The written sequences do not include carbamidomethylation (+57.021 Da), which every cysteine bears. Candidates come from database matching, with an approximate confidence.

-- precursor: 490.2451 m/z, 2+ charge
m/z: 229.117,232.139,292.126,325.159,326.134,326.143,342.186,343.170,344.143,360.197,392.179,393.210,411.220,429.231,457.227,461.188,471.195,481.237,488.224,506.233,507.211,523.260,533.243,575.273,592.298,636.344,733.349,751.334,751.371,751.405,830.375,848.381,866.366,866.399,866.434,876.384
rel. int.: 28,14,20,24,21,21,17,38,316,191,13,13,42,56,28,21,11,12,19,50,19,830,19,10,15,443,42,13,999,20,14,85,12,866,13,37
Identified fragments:
- 232.139: y2 +GR
- 360.197: y3 +Q
- 523.260: y4 +Y
- 636.344: y5 +L
- 751.371: y6 +D
- 866.399: y7 +D
- 229.117: b2 +LD
- 344.143: b3 +D
- 457.227: b4 +L
- 342.186: y3-H2O
- 343.170: y3-NH3
- 506.233: y4-NH3
- 848.381: y7-H2O
- 326.134: b3-H2O
- 429.231: a4
- 481.237: parent-H2O^2
- 292.126: YQ internal
- 392.179: DLY internal
Proposed peptide: LDDLYQGR (secure)
Intensity explained: 92%; Protein: Alanine dehydrogenase (CCNA_03689, A0A0H3CC84); Residues: 207-214; Species: Caulobacter vibrioides; Precursor neutral mass: 978.476 Da; Peptide ends: one end was not made by the enzyme; Order not fixed by the main ion series: G7-R8

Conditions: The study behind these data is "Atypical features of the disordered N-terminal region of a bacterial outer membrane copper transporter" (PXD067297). The analysed material came from Caulobacter vibrioides NA1000. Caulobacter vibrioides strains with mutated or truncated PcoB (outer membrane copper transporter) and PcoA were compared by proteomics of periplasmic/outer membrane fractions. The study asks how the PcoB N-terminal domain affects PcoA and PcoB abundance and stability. The sample: strain: NA1000; medium: PYE. The sample was digested using trypsin. What were the spectra measured on? timsTOF Pro.